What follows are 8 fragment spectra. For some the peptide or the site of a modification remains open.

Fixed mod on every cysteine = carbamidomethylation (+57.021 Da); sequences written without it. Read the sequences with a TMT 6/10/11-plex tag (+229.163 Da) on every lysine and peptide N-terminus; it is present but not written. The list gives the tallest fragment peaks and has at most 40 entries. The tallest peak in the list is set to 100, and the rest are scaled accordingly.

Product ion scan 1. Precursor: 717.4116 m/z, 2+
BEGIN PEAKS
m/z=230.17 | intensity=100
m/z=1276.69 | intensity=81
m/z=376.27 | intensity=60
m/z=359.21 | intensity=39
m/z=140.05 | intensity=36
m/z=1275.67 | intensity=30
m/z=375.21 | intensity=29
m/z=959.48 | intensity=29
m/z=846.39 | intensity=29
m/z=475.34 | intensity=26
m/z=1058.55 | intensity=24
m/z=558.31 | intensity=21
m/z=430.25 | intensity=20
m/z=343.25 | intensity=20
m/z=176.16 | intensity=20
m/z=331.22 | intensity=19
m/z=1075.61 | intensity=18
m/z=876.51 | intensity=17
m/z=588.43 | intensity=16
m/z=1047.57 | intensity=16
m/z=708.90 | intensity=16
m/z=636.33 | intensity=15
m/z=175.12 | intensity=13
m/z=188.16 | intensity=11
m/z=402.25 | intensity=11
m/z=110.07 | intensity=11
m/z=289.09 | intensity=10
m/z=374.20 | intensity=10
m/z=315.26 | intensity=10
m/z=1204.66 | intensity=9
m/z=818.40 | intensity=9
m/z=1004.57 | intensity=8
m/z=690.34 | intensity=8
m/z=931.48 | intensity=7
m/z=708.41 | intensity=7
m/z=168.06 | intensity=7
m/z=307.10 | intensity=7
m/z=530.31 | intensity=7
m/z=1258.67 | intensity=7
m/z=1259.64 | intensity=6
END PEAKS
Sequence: EAQCQLVK, 0.90
Labelled peaks:
BEGIN PEAKS
m/z=230.17 | intensity=100 | ann=tag ion
m/z=1276.69 | intensity=81 | ann=?
m/z=376.27 | intensity=60 | ann=y1
m/z=359.21 | intensity=39 | ann=b1
m/z=140.05 | intensity=36 | ann=?
m/z=1275.67 | intensity=30 | ann=?
m/z=375.21 | intensity=29 | ann=?
m/z=959.48 | intensity=29 | ann=b6
m/z=846.39 | intensity=29 | ann=b5
m/z=475.34 | intensity=26 | ann=y2
m/z=1058.55 | intensity=24 | ann=b7
m/z=558.31 | intensity=21 | ann=b3
m/z=430.25 | intensity=20 | ann=b2
m/z=343.25 | intensity=20 | ann=?
m/z=176.16 | intensity=20 | ann=?
m/z=331.22 | intensity=19 | ann=a1
m/z=1075.61 | intensity=18 | ann=y7
m/z=876.51 | intensity=17 | ann=y5
m/z=588.43 | intensity=16 | ann=y3
m/z=1047.57 | intensity=16 | ann=?
m/z=708.90 | intensity=16 | ann=parent-NH3²⁺
m/z=636.33 | intensity=15 | ann=?
m/z=175.12 | intensity=13 | ann=?
m/z=188.16 | intensity=11 | ann=?
m/z=402.25 | intensity=11 | ann=a2
m/z=110.07 | intensity=11 | ann=?
m/z=289.09 | intensity=10 | ann=int QC
m/z=374.20 | intensity=10 | ann=?
m/z=315.26 | intensity=10 | ann=?
m/z=1204.66 | intensity=9 | ann=?
m/z=818.40 | intensity=9 | ann=a5
m/z=1004.57 | intensity=8 | ann=y6
m/z=690.34 | intensity=8 | ann=?
m/z=931.48 | intensity=7 | ann=a6
m/z=708.41 | intensity=7 | ann=parent-H2O²⁺
m/z=168.06 | intensity=7 | ann=?
m/z=307.10 | intensity=7 | ann=?
m/z=530.31 | intensity=7 | ann=a3
m/z=1258.67 | intensity=7 | ann=?
m/z=1259.64 | intensity=6 | ann=?
END PEAKS

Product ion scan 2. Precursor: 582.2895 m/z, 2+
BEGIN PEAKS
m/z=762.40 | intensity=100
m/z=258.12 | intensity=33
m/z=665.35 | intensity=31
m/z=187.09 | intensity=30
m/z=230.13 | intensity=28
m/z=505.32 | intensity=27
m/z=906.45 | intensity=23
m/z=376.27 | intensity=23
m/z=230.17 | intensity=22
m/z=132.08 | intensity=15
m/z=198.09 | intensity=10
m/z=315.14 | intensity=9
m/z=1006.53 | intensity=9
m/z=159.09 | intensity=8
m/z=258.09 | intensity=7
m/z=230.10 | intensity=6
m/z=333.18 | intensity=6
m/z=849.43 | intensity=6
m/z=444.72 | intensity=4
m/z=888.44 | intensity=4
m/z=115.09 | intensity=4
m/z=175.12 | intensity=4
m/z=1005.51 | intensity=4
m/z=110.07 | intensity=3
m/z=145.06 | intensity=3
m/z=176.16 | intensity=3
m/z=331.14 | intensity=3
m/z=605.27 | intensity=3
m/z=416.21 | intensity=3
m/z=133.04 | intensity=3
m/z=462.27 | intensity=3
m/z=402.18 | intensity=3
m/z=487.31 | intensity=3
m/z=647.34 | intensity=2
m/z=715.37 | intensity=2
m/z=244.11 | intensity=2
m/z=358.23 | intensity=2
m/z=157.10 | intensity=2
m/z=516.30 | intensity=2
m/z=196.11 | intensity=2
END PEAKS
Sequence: unassigned

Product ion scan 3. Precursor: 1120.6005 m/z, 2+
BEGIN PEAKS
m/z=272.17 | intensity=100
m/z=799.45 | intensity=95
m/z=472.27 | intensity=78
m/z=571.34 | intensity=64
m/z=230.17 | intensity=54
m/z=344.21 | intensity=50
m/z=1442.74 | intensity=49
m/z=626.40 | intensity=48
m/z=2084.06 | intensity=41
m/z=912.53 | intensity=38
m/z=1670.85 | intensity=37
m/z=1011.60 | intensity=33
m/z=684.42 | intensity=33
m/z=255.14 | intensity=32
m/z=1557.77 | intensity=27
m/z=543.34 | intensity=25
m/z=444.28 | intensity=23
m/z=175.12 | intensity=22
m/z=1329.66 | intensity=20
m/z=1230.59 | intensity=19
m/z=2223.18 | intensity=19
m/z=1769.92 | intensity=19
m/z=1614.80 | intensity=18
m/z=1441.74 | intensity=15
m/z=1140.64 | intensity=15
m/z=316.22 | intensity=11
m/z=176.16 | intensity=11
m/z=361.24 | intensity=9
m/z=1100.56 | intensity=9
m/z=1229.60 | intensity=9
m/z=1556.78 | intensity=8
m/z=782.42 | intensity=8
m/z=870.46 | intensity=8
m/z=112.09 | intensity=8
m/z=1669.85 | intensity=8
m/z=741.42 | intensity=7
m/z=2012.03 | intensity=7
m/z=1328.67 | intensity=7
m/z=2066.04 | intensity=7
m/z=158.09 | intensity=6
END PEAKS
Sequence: unassigned

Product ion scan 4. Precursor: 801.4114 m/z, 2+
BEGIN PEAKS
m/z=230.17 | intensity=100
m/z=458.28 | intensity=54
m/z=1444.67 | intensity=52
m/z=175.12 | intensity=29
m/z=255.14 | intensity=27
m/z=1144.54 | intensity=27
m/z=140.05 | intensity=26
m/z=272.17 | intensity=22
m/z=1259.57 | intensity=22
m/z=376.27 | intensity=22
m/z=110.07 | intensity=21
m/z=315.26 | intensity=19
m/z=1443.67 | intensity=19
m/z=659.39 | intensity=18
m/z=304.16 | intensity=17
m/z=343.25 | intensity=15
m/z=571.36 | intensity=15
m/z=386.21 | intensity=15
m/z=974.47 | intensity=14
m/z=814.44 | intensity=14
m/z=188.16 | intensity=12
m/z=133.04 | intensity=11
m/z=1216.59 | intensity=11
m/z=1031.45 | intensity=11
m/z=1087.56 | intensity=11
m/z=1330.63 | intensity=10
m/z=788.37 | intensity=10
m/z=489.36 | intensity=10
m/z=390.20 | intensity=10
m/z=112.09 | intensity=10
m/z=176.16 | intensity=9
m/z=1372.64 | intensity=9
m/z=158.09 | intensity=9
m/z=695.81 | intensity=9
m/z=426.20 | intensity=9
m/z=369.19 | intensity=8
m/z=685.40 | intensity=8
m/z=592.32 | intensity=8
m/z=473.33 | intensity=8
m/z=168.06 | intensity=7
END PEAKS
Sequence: LVEVSVPDDDER, 0.60
Labelled peaks:
BEGIN PEAKS
m/z=230.17 | intensity=100 | ann=tag ion
m/z=458.28 | intensity=54 | ann=?
m/z=1444.67 | intensity=52 | ann=?
m/z=175.12 | intensity=29 | ann=y1
m/z=255.14 | intensity=27 | ann=?
m/z=1144.54 | intensity=27 | ann=?
m/z=140.05 | intensity=26 | ann=?
m/z=272.17 | intensity=22 | ann=?
m/z=1259.57 | intensity=22 | ann=y11
m/z=376.27 | intensity=22 | ann=?
m/z=110.07 | intensity=21 | ann=?
m/z=315.26 | intensity=19 | ann=a1
m/z=1443.67 | intensity=19 | ann=?
m/z=659.39 | intensity=18 | ann=?
m/z=304.16 | intensity=17 | ann=y2
m/z=343.25 | intensity=15 | ann=b1
m/z=571.36 | intensity=15 | ann=b3
m/z=386.21 | intensity=15 | ann=?
m/z=974.47 | intensity=14 | ann=?
m/z=814.44 | intensity=14 | ann=?
m/z=188.16 | intensity=12 | ann=?
m/z=133.04 | intensity=11 | ann=?
m/z=1216.59 | intensity=11 | ann=?
m/z=1031.45 | intensity=11 | ann=y9
m/z=1087.56 | intensity=11 | ann=?
m/z=1330.63 | intensity=10 | ann=?
m/z=788.37 | intensity=10 | ann=?
m/z=489.36 | intensity=10 | ann=?
m/z=390.20 | intensity=10 | ann=?
m/z=112.09 | intensity=10 | ann=imm(R-NH3)
m/z=176.16 | intensity=9 | ann=?
m/z=1372.64 | intensity=9 | ann=?
m/z=158.09 | intensity=9 | ann=y1-NH3
m/z=695.81 | intensity=9 | ann=?
m/z=426.20 | intensity=9 | ann=?
m/z=369.19 | intensity=8 | ann=?
m/z=685.40 | intensity=8 | ann=?
m/z=592.32 | intensity=8 | ann=?
m/z=473.33 | intensity=8 | ann=?
m/z=168.06 | intensity=7 | ann=?
END PEAKS

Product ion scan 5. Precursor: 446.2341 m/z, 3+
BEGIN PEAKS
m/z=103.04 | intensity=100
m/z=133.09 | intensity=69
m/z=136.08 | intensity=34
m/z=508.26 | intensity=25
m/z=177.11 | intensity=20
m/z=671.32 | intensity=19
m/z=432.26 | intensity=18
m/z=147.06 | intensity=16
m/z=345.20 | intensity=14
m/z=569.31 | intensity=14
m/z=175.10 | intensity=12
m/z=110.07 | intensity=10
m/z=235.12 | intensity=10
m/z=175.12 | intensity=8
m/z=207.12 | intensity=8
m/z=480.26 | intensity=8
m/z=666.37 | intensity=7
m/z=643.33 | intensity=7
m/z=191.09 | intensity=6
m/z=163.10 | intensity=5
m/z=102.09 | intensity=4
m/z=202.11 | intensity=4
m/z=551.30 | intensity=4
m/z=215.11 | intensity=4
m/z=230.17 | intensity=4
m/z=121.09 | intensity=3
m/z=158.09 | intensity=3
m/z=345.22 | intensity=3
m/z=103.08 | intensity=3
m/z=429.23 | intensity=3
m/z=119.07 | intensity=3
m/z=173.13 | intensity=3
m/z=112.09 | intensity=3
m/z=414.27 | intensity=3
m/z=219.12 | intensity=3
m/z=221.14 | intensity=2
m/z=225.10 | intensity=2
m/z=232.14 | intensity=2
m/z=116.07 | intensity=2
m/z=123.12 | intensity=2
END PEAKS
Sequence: DYYPHSLGR, 0.99
Labelled peaks:
BEGIN PEAKS
m/z=103.04 | intensity=100 | ann=?
m/z=133.09 | intensity=69 | ann=?
m/z=136.08 | intensity=34 | ann=imm(Y)
m/z=508.26 | intensity=25 | ann=b2
m/z=177.11 | intensity=20 | ann=?
m/z=671.32 | intensity=19 | ann=b3
m/z=432.26 | intensity=18 | ann=y4
m/z=147.06 | intensity=16 | ann=?
m/z=345.20 | intensity=14 | ann=b1
m/z=569.31 | intensity=14 | ann=y5
m/z=175.10 | intensity=12 | ann=?
m/z=110.07 | intensity=10 | ann=imm(H)
m/z=235.12 | intensity=10 | ann=?
m/z=175.12 | intensity=8 | ann=y1
m/z=207.12 | intensity=8 | ann=?
m/z=480.26 | intensity=8 | ann=a2
m/z=666.37 | intensity=7 | ann=y6
m/z=643.33 | intensity=7 | ann=a3
m/z=191.09 | intensity=6 | ann=?
m/z=163.10 | intensity=5 | ann=?
m/z=102.09 | intensity=4 | ann=?
m/z=202.11 | intensity=4 | ann=?
m/z=551.30 | intensity=4 | ann=y5-H2O
m/z=215.11 | intensity=4 | ann=y2-NH3
m/z=230.17 | intensity=4 | ann=tag ion
m/z=121.09 | intensity=3 | ann=?
m/z=158.09 | intensity=3 | ann=y1-NH3
m/z=345.22 | intensity=3 | ann=y3
m/z=103.08 | intensity=3 | ann=?
m/z=429.23 | intensity=3 | ann=?
m/z=119.07 | intensity=3 | ann=?
m/z=173.13 | intensity=3 | ann=?
m/z=112.09 | intensity=3 | ann=imm(R-NH3)
m/z=414.27 | intensity=3 | ann=?
m/z=219.12 | intensity=3 | ann=?
m/z=221.14 | intensity=2 | ann=?
m/z=225.10 | intensity=2 | ann=?
m/z=232.14 | intensity=2 | ann=y2
m/z=116.07 | intensity=2 | ann=?
m/z=123.12 | intensity=2 | ann=?
END PEAKS

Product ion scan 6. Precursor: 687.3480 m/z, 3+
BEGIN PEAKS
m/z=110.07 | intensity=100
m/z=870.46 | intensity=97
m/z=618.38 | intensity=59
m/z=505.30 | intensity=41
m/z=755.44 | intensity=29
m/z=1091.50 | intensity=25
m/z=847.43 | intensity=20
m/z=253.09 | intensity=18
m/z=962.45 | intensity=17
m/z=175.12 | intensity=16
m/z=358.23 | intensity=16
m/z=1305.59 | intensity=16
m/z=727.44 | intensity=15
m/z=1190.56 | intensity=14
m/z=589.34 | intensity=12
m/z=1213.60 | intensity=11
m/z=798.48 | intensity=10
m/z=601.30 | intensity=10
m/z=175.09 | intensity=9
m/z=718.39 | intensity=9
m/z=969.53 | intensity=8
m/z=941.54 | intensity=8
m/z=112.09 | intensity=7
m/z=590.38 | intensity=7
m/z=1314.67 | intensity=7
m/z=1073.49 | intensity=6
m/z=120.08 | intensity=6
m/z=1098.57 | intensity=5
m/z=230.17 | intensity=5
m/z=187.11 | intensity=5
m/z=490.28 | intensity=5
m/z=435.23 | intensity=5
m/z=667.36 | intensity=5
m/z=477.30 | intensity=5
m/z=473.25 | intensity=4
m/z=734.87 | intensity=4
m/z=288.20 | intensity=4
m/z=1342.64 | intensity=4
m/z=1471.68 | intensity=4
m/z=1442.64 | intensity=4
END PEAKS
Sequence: unassigned

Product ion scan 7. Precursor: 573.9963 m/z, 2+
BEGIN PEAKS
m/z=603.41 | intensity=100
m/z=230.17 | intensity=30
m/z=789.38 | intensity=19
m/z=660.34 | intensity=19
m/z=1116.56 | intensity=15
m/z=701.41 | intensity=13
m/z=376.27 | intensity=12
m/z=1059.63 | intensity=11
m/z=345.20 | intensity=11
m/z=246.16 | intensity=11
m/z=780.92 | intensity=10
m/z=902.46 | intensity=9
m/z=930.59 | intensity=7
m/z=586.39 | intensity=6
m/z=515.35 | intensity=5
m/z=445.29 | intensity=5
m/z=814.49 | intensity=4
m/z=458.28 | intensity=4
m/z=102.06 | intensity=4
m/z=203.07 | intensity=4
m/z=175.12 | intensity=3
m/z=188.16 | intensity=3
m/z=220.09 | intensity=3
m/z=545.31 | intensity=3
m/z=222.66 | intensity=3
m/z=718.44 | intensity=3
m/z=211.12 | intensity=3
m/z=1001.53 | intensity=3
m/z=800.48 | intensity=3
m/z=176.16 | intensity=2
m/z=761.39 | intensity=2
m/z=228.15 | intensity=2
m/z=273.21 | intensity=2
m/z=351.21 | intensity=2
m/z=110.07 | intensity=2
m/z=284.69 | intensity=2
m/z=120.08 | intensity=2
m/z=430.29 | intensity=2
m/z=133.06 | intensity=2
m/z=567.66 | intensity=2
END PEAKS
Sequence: no reliable match

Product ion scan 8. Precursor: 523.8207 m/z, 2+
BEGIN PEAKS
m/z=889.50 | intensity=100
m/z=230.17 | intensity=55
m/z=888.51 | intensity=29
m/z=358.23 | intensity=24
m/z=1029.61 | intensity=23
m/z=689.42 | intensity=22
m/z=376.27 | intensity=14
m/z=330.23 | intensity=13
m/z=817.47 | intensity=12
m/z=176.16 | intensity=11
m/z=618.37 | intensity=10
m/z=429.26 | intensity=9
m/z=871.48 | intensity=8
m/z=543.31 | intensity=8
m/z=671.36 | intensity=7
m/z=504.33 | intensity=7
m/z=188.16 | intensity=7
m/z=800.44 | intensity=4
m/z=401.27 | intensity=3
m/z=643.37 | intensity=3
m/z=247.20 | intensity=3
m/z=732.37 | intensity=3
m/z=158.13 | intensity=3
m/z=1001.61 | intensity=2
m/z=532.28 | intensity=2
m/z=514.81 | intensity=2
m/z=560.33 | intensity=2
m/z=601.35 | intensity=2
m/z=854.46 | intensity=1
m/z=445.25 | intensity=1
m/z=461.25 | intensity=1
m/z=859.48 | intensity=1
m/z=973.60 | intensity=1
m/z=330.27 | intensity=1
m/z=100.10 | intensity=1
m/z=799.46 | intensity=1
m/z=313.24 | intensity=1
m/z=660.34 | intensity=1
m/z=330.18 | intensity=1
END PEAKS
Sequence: AGANAGK, 0.50
Labelled peaks:
BEGIN PEAKS
m/z=889.50 | intensity=100 | ann=?
m/z=230.17 | intensity=55 | ann=tag ion
m/z=888.51 | intensity=29 | ann=?
m/z=358.23 | intensity=24 | ann=b2
m/z=1029.61 | intensity=23 | ann=?
m/z=689.42 | intensity=22 | ann=y5
m/z=376.27 | intensity=14 | ann=y1
m/z=330.23 | intensity=13 | ann=a2
m/z=817.47 | intensity=12 | ann=?
m/z=176.16 | intensity=11 | ann=?
m/z=618.37 | intensity=10 | ann=y4
m/z=429.26 | intensity=9 | ann=b3
m/z=871.48 | intensity=8 | ann=?
m/z=543.31 | intensity=8 | ann=b4
m/z=671.36 | intensity=7 | ann=b6
m/z=504.33 | intensity=7 | ann=y3
m/z=188.16 | intensity=7 | ann=?
m/z=800.44 | intensity=4 | ann=?
m/z=401.27 | intensity=3 | ann=a3
m/z=643.37 | intensity=3 | ann=a6
m/z=247.20 | intensity=3 | ann=?
m/z=732.37 | intensity=3 | ann=?
m/z=158.13 | intensity=3 | ann=?
m/z=1001.61 | intensity=2 | ann=?
m/z=532.28 | intensity=2 | ann=?
m/z=514.81 | intensity=2 | ann=parent-H2O²⁺
m/z=560.33 | intensity=2 | ann=?
m/z=601.35 | intensity=2 | ann=y4-NH3
m/z=854.46 | intensity=1 | ann=?
m/z=445.25 | intensity=1 | ann=?
m/z=461.25 | intensity=1 | ann=?
m/z=859.48 | intensity=1 | ann=?
m/z=973.60 | intensity=1 | ann=?
m/z=330.27 | intensity=1 | ann=?
m/z=100.10 | intensity=1 | ann=?
m/z=799.46 | intensity=1 | ann=?
m/z=313.24 | intensity=1 | ann=?
m/z=660.34 | intensity=1 | ann=?
m/z=330.18 | intensity=1 | ann=?
END PEAKS

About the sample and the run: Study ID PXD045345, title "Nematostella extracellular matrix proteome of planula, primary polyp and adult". Source organism: Nematostella vectensis. The digestion used trypsin. The instrument was Q Exactive.